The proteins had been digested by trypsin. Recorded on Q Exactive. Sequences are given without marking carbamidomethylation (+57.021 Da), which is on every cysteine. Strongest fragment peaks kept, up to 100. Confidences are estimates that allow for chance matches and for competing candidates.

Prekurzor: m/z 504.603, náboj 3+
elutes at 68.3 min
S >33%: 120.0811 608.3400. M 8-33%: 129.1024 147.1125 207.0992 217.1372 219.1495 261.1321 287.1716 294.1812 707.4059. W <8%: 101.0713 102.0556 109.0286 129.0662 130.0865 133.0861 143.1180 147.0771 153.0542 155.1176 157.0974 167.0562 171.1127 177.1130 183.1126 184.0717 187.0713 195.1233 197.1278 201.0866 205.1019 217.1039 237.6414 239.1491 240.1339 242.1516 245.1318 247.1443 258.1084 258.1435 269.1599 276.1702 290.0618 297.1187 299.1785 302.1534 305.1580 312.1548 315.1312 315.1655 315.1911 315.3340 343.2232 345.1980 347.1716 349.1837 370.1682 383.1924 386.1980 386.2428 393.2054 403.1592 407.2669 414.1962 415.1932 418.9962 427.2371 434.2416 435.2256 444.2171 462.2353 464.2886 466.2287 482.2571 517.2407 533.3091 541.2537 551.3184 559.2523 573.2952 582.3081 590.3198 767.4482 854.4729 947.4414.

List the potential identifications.
MLGAEGVFVGSGIFK
Chance of being right: 99%

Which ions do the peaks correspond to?
147.1125	y1
294.1812	y2
407.2669	y3
464.2886	y4
551.3184	y5
608.3400	y6
707.4059	y7
854.4729	y8
245.1318	b2
302.1534	b3
559.2523	b6
129.1024	y1-H2O
130.0865	y1-NH3
276.1702	y2-H2O
533.3091	y5-H2O
345.1980	y7-H2O 2+
217.1372	a2
101.0713	internal GA-CO
129.0662	internal GA
143.1180	internal LG-CO
157.0974	internal GV
171.1127	internal LG
187.0713	internal EG
201.0866	internal AE
219.1495	internal VF-CO
240.1339	internal SGI-H2O
242.1516	internal LGA
247.1443	internal VF
258.1084	internal GAE
258.1435	internal SGI
315.1312	internal GAEG
315.1655	internal GSGI
102.0556	imm. E
120.0811	imm. F

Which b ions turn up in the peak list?
b2, b3 and b6.